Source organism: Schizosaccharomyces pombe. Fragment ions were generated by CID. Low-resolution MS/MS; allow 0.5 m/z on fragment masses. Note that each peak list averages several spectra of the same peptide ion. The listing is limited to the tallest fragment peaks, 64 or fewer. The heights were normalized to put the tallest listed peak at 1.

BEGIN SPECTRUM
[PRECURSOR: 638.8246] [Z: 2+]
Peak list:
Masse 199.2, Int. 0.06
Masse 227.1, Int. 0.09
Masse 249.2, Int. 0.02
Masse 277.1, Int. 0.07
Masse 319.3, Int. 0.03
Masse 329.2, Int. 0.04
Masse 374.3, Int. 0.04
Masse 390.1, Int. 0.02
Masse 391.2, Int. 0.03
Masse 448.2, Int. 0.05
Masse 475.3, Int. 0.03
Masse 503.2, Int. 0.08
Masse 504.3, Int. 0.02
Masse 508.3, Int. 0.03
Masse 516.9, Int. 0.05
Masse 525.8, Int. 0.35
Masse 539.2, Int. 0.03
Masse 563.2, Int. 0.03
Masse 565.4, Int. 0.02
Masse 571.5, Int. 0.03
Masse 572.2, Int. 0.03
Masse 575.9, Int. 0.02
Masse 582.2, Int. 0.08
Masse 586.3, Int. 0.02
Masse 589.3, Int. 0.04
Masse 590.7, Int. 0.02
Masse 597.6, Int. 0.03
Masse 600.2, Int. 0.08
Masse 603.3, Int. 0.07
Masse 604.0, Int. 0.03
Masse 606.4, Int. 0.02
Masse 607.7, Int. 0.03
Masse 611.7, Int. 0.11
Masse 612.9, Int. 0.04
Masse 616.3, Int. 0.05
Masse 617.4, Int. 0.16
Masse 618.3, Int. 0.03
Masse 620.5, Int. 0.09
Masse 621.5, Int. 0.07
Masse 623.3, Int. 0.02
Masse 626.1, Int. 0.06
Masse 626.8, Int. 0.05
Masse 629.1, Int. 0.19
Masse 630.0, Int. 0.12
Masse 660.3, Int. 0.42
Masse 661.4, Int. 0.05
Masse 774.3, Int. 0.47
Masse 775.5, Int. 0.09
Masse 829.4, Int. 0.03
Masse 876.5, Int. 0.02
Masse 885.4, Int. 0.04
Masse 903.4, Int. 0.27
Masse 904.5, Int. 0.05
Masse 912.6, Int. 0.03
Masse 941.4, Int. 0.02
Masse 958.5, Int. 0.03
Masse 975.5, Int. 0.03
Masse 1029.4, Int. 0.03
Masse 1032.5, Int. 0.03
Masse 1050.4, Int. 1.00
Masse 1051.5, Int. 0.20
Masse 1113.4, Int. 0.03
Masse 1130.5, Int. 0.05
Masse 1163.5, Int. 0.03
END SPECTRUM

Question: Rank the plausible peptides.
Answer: ILFENPDEATK (very strong, 99%)

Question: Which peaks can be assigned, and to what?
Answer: 1050.4 [y9] | 774.3 [y7] | 660.3 [y6] | 525.8 [y9^2] | 903.4 [y8] | 1051.5 [y9 isotope] | 617.4 [b5] | 227.1 [b2] | 503.2 [b4] | 582.2 [y10^2] | 600.2 [b5-NH3] | 199.2 [a2] | 661.4 [y6 isotope] | 448.2 [y4] | 904.5 [y8 isotope] | 1130.5 [b10] | 589.3 [a5] | 885.4 [y8-H2O] | 374.3 [b3] | 1163.5 [y10] | 563.2 [y5] | 1032.5 [y9-H2O] | 829.4 [b7] | 618.3 [b5 isotope] | 319.3 [y3] | 475.3 [a4] | 1113.4 [b10-NH3] | 958.5 [b8] | 1029.4 [b9] | 941.4 [b8-NH3] | 504.3 [b4 isotope]